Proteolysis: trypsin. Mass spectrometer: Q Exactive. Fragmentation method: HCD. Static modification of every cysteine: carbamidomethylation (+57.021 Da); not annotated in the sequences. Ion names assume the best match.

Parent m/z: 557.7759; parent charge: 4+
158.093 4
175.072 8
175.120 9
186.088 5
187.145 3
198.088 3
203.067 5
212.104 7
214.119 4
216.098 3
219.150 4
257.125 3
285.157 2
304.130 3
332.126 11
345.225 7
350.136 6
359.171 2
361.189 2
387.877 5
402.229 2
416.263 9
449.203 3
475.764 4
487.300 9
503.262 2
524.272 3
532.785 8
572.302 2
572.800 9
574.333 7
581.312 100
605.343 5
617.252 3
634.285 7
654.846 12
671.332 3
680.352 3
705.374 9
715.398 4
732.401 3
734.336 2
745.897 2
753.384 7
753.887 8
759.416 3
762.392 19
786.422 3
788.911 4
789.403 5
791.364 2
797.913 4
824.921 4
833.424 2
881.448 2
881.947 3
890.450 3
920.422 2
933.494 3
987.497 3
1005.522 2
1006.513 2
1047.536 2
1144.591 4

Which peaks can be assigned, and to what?
175.120 -> y1 +R, 402.229 -> y7^2, 475.764 -> y8^2 +F, 532.785 -> y9^2 +N, 581.312 -> y10^2 +P, 387.877 -> y10^3, 654.846 -> y11^2 +F, 705.374 -> y12^2 +T, 762.392 -> y13^2 +N, 797.913 -> y14^2 +A, 833.424 -> y15^2 +A, 890.450 -> y16^2 +N, 203.067 -> b2 +DS, 350.136 -> b3 +F, 449.203 -> b4 +V, 634.285 -> b6 +NA, 920.422 -> b9 +ANT, 158.093 -> y1-17, 786.422 -> y7-17, 933.494 -> y8-17, 1047.536 -> y9-17, 524.272 -> y9-17^2, 1144.591 -> y10-17, 572.302 -> y10-18^2, 572.800 -> y10-17^2, 753.384 -> y13-18^2, 788.911 -> y14-18^2, 789.403 -> y14-17^2, 824.921 -> y15-17^2, 881.448 -> y16-18^2, 332.126 -> b3-18, 175.072 -> a2, 186.088 -> internal NA, 198.088 -> internal NT-18, 212.104 -> internal PN, 214.119 -> internal VN, 216.098 -> internal NT, 257.125 -> internal NAA, 285.157 -> internal VNA, 359.171 -> internal FPN, 361.189 -> internal FVN, 753.887 -> y13-18^2 M+1, 881.947 -> y16-18^2 M+1

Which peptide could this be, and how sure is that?
DSFVNAANTFPNFANSVTRR, 99%

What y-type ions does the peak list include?
y1, y7, y8, y9, y10, y11, y12, y13, y14, y15 and y16.

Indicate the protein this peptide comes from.
Endochitinase At2g43590 (At2g43590, O24658, Arabidopsis thaliana), residues 97 to 116.

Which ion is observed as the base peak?
The signal at m/z 581.312 is annotated y10^2: the last 10 residues (PNFANSVTRR), charge 2+.